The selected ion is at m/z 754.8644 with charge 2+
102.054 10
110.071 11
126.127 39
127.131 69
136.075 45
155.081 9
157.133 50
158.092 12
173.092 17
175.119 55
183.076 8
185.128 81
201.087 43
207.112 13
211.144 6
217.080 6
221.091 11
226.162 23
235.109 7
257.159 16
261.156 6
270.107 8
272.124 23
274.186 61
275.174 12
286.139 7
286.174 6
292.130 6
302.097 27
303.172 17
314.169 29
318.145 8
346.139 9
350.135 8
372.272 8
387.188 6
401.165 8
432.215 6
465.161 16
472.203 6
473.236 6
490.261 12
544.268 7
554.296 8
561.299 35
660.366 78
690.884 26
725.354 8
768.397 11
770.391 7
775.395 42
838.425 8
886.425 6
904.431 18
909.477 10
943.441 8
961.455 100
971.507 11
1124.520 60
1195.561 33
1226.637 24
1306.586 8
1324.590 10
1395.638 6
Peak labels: y1 +R (175.119); y2 +V (274.186); y4 +SE (490.261); y5 +A (561.299); y6 +V (660.366); y7 +D (775.395); y8 +E (904.431); y9 +G (961.455); y10 +Y (1124.520); y11 +A (1195.561); y12 +E (1324.590); y13 +A (1395.638); b2 +LA (185.128); b3 +E (314.169); y1-NH3 (158.092); y2-NH3 (257.159); y4-NH3 (473.236); y5-NH3 (544.268); y8-H2O (886.425); y9-H2O (943.441); y12-H2O (1306.586); a2 (157.133); a3 (286.174); internal AE-CO (173.092); internal AE-H2O (183.076); internal AE (201.087); internal AY-CO (207.112); internal SE (217.080); internal YG (221.091); internal AY (235.109); internal AEA (272.124); internal DVA (286.139); internal AYG (292.130); internal GED (302.097); internal YGE (350.135); internal VASE (387.188); internal GEDV (401.165); internal YGED (465.161); immonium E (102.054); immonium Y (136.075)
Putative peptide: LAEAYGEDVASEVR [99%]
Monoisotopic mass: 1507.7155 Da
Matched intensity: 74%
Backbone bonds with an ion: 12 of 13
From protein: Triosephosphate isomerase (tpiA, A0AA45L4V1)
Position in protein: 199-212
Species: Actinosynnema pretiosum

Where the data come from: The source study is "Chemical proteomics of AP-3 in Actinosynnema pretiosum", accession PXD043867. The sample was prepared from Actinosynnema pretiosum. Sample details: strain: ATCC 31280; material: mycelium cell lysate; genotype: wild type; extract: photoaffinity probe pull-down, streptavidin enrichment; tmt mix: dead-YNE control probe (126) and QG-YNE AP-3 probe (127). Proteins were cut into peptides with trypsin. Acquisition: HCD on Orbitrap Fusion Lumos.